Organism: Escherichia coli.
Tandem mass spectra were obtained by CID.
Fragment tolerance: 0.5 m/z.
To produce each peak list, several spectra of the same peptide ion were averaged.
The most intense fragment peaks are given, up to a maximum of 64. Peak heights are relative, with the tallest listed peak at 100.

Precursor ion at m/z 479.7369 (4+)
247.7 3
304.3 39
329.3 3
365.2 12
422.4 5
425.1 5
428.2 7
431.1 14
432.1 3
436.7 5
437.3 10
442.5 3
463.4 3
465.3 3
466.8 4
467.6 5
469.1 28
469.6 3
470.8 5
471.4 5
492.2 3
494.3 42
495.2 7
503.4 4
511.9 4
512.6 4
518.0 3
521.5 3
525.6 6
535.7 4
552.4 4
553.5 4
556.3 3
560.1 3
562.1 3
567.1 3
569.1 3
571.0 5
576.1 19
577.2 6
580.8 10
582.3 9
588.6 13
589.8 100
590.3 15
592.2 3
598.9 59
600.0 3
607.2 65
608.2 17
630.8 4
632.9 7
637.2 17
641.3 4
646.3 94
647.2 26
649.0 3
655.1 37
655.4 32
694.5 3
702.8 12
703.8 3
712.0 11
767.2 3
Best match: ATYTQTHMDFIIEAFK
Confidence: confident
Modified residues: none
Calculated mass: 1914.9186 Da
Bonds covered: 6 of 15
Protein: Tryptophanase (tnaA, P0A853)
Location: 425-440
Organism: Escherichia coli
Stretches of unproven order: A1-T2, Y3-T4, Q5-F10, A14-K16
Peaks accounted for: 304.3: y5²⁺ | 365.2: y3 | 437.3: b4 | 494.3: y4 | 495.2: y4 M+1 | 582.3: y14³⁺ | 589.8: b10-H2O²⁺ | 598.9: b10²⁺ | 607.2: y5 | 608.2: y5 M+1 | 646.3: b11-H2O²⁺ | 655.1: b11²⁺ | 702.8: b12-H2O²⁺ | 712.0: b12²⁺